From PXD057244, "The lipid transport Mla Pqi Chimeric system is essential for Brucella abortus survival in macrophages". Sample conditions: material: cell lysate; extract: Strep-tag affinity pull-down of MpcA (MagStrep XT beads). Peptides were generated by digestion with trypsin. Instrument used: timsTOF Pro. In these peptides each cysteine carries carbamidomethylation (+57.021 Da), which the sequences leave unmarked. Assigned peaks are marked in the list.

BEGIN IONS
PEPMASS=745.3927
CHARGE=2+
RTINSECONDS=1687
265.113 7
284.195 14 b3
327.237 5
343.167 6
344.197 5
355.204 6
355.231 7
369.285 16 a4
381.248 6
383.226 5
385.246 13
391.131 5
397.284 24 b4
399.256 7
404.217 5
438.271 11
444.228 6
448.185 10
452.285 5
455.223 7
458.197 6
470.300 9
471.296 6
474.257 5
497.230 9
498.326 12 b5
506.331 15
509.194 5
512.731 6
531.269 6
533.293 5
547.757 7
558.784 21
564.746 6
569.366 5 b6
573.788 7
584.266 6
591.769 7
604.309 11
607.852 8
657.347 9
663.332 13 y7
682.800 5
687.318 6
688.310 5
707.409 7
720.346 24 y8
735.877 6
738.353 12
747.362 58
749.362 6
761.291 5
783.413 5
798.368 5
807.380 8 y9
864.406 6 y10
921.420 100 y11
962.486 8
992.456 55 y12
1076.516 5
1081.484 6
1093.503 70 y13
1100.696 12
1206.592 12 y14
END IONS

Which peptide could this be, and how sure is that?
VAIITAGGSGMGAASAR
Certainty: 99%